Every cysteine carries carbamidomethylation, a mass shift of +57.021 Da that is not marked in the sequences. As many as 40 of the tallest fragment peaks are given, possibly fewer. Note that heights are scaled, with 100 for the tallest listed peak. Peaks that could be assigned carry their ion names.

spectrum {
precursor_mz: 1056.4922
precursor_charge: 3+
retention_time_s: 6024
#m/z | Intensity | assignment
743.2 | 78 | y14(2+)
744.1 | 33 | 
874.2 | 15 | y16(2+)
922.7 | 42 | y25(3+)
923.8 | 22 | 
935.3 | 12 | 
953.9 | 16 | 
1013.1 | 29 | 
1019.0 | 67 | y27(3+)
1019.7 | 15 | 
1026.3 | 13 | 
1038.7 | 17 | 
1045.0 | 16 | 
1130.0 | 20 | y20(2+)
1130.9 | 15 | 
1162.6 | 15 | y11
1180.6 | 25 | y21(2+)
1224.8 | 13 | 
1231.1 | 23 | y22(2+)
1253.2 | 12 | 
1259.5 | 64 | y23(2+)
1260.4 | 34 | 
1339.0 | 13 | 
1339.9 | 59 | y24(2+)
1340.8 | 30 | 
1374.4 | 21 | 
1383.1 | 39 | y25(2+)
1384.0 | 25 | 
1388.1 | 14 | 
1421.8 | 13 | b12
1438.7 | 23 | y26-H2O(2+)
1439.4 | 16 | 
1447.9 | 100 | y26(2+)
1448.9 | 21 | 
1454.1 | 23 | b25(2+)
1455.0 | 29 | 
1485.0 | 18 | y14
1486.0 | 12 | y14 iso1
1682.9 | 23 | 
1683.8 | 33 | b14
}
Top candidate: ICESCGTTYHLVFN(+0.98)PPKVEGICDIDGGK - 0.50; else other - 0.50

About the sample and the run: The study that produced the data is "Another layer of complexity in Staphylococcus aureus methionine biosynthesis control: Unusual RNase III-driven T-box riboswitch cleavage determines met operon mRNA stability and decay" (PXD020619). Species: Staphylococcus aureus subsp. aureus str. Newman. Peptides were produced with trypsin as the protease. Fragmented by CID. MS2 resolution: low (0.5 m/z tolerance).